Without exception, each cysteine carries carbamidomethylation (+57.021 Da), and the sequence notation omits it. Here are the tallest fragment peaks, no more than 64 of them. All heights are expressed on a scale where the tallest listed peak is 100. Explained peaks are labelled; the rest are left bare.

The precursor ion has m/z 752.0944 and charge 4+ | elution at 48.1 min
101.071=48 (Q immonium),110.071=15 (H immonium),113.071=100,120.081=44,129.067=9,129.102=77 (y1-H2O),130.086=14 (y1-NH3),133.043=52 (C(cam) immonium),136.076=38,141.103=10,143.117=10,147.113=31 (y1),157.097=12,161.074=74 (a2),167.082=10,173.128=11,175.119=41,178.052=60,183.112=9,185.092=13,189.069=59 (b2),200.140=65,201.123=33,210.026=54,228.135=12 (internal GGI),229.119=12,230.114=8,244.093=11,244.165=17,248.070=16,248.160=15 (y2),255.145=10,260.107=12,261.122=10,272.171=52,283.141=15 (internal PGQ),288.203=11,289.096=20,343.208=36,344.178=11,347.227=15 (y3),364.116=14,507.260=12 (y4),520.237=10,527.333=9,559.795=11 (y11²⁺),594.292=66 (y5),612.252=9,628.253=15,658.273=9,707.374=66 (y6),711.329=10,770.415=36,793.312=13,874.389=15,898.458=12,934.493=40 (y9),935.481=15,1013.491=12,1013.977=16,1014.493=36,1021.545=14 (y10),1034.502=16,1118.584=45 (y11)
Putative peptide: GMVCQEHSCKPGQVCQPSGGILSCVTK selected as M+1
Confidence: 0.85
Molecular formula: C121H202N38O41S5
Explained intensity: 41%
Bond coverage: 10 of 26
Protein's organism: Homo sapiens

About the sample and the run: organism=Homo sapiens. Sample details: material: colon tissue; method: LC-MS/MS, Q Exactive HF. Protease: trypsin. Method used for fragmentation: HCD.